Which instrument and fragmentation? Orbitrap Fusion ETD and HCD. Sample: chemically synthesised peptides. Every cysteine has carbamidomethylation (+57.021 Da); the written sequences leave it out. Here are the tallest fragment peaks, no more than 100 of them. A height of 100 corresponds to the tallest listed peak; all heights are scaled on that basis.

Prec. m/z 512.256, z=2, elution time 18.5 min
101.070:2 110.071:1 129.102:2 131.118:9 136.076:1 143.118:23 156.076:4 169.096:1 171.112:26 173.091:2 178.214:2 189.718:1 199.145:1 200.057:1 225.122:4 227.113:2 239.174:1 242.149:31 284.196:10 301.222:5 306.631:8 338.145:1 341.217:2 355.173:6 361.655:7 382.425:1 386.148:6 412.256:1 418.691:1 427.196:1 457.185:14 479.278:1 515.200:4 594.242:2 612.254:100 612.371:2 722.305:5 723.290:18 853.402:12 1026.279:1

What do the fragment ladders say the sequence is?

The uncharged mass of the precursor at m/z 512.256 (2+) is 1022.497 Da.

Take water plus a proton (19.018) as the start and read the y series from the C-terminus:
y1 156.076: +137.058 = H
y2 227.113: +71.037 = A
y3 355.173: +128.060 = Q
y4 515.200: +160.027 = C(+57.02)
y5 612.254: +97.054 = P
y7 853.402: +241.148 = a gap, perhaps L/I + Q
Last y -> MH+ (whole peptide): 170.10 = a gap, perhaps A + V, or G + L/I

b series, read from the N-terminus, starting from a proton (1.007):
b2 171.112: +170.105 = a gap, perhaps A + V, or G + L/I
b3 284.196: +113.084 = L/I
b4 412.256: +128.060 = Q

What the steps support is [170.105]LQPCQAH; they leave the rest open. Read L as L or I.

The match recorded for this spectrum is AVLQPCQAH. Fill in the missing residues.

The gap of 170.105 is AV, calculated 170.106.
Peptide mass: 1022.497 Da (calculated).

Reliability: 99%
Matched peaks:
y(5)	612.254
internal LQ	242.149
b(2)	171.112
a(2)	143.118
y(6)-NH3	723.290
internal PCQA	457.185
y(7)	853.402
b(3)	284.196
y(5) 2+	306.631
internal QPC	386.148
y(3)	355.173
y(1)	156.076
y(4)	515.200
imm(Q)	101.070
y(2)	227.113
internal VLQ	341.217
b(4)	412.256
y(7)-NH3 2+	418.691
y(3)-NH3	338.145
imm(H)	110.071
y(7) 2+	427.196